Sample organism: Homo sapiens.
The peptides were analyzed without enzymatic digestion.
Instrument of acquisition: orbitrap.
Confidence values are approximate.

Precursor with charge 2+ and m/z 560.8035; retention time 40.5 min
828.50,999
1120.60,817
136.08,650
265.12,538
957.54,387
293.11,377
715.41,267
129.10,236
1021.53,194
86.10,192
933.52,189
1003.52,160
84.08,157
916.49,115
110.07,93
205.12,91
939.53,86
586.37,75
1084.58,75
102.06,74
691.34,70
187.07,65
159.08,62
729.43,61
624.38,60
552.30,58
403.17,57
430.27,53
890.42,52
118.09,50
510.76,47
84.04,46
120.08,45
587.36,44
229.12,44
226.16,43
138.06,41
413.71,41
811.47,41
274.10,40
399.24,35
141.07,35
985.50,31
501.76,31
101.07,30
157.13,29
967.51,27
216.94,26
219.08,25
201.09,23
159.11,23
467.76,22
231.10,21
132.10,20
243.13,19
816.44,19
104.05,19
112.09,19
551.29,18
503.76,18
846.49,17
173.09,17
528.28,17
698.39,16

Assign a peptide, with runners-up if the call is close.
YELERPKSV
Match confidence: high

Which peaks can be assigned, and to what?
84.04  Imm-E-18
84.08  Imm-K-17
86.10  Imm-L/I
102.06  Imm-E
112.09  Imm-R-17
118.09  y(1)
136.08  Imm-Y
205.12  y(2)
226.16  int PK
243.13  int EL
265.12  a(2)
293.11  b(2)
399.24  int LER
430.27  y(4)
528.28  int ELER
586.37  y(5)
691.34  b(5)
698.39  y(6)-17
715.41  y(6)
811.47  y(7)-17
828.50  y(7)
916.49  b(7)
939.53  y(8)-18
957.54  y(8)
1003.52  b(8)
1120.60  prec

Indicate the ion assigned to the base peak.
m/z 828.50 = y(7); the last 7 residues (LERPKSV), charge 1+.

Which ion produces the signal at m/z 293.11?
m/z 293.11 = b(2); the first 2 residues (YE), charge 1+.